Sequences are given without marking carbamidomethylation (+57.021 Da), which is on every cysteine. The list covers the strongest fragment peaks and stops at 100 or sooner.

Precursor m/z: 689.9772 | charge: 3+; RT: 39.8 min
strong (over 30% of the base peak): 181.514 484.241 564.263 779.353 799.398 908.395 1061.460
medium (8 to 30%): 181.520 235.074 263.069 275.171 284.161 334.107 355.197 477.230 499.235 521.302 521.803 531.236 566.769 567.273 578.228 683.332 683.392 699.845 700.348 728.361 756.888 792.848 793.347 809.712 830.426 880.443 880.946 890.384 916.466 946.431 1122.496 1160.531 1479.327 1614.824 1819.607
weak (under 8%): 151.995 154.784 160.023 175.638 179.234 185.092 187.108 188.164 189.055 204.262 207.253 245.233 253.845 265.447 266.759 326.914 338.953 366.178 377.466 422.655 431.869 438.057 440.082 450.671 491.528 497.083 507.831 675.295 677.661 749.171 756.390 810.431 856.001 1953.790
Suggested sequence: SPVAEPFAM[Oxidation]DVESQSSDGAK
Confidence: 98%
PTMs: oxidation on M9; Theoretical neutral mass: 2066.9103 Da; Explained intensity: 53%; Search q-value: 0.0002; Protein: GPR1/FUN34/yaaH family protein (CHLRE_17g700750v5, A8IQG4); Location: 2-21; Taxon: Chlamydomonas reinhardtii; Order not fixed by the main ion series: S1-P2, P6-F7, S13-Q14, S16-D17, G18-K20
Peak assignments: 185.092 -> b2 | 235.074 -> internal-M[Oxidation]D-CO | 263.069 -> internal-M[Oxidation]D | 275.171 -> y3 | 284.161 -> b3 | 334.107 -> internal-AM[Oxidation]D | 355.197 -> b4 | 477.230 -> y5 | 484.241 -> b5 | 564.263 -> y6 | 578.228 -> internal-PFAM[Oxidation]D | 675.295 -> y7-NH3 | 728.361 -> b7 | 779.353 -> y8 | 792.848 -> y15++ | 793.347 -> y15++ isotope | 799.398 -> b8 | 890.384 -> y9-H2O | 908.395 -> y9 | 946.431 -> b9 | 1061.460 -> b10 | 1122.496 -> y11 | 1160.531 -> b11

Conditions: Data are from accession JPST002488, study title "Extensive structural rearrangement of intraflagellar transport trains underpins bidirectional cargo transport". The sample analysed here came from Chlamydomonas reinhardtii. Conditions of this sample: strain: CC-4422 (dhc1b-3, mt+); genotype: dhc1b-3 temperature-sensitive dynein-2 heavy chain mutant; material: cilia; treatment: 34 °C for 10 hours, in situ DSSO cross-linking; medium: Tris-acetate-phosphate (TAP); extract: DSSO cross-linked peptides, size exclusion chromatography fraction; fraction: SEC C4. Cleaved with trypsin. The data come from Orbitrap Eclipse.